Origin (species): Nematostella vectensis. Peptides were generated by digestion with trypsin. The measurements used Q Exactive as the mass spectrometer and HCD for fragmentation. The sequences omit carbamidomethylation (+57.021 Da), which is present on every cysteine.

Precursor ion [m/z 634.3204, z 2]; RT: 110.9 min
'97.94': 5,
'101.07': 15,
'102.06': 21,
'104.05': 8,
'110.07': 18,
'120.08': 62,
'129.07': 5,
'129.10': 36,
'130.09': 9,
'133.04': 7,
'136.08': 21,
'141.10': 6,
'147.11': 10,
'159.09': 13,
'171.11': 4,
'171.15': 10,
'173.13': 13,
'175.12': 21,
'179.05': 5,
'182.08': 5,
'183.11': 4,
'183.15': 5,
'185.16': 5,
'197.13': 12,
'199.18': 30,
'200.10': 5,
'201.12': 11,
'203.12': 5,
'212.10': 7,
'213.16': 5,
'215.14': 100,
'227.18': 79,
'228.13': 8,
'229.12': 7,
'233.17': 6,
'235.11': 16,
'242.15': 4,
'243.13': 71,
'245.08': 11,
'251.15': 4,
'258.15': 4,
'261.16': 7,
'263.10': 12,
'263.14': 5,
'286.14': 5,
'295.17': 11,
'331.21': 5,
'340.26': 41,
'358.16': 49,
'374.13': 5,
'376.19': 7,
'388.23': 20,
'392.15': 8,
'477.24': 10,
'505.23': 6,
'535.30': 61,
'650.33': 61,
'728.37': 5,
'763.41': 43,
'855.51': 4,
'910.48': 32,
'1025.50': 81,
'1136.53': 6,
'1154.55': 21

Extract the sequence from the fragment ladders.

Precursor neutral mass is 1266.626 Da (m/z 634.3204, charge state 2+).

Here is the y series, read from the C-terminus and starting from water plus a proton (19.018):
y1 175.12: +156.10 = R
y 331.21: +156.09 = a gap consistent with R, or G + V
y 388.23: +57.02 = G
y 535.30: +147.07 = F
y 650.33: +115.03 = D
y 763.41: +113.08 = L/I
y 910.48: +147.07 = F
y 1025.50: +115.02 = D
y 1154.55: +129.05 = E
MH+ exceeds the last y ion by 113.08, corresponding to L/I

The b ladder begins at 1.007 (a proton) and is read from the N-terminus:
b2 243.13: +242.12 = a gap consistent with E + L/I, or K + N
b3 358.16: +115.03 = D
b4 505.23: +147.07 = F

Reading, N- to C-terminus: LEDFLDFG[gap 156.09]R (unresolved stretches are given as masses). L = Leu or Ile.

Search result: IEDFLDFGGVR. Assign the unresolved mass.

Gap 156.09 -> GV (156.090)
Total: 1266.624 Da calculated, 1266.626 Da from the precursor.

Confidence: near certain
Fragment ions: imm E 102.06; imm F 120.08; y1 175.12; internal LD-CO 201.12; a2 215.14; internal LD 229.12; internal FL-CO 233.17; internal DF-CO 235.11; b2 243.13; internal ED 245.08; internal FL 261.16; internal DF 263.10; y3 331.21; b3 358.16; internal EDF-H2O 374.13; internal DFL 376.19; y4 388.23; internal EDF 392.15; a4 477.24; b4 505.23; y5 535.30; y6 650.33; y7 763.41; y8 910.48; y9 1025.50; y10-H2O 1136.53; y10 1154.55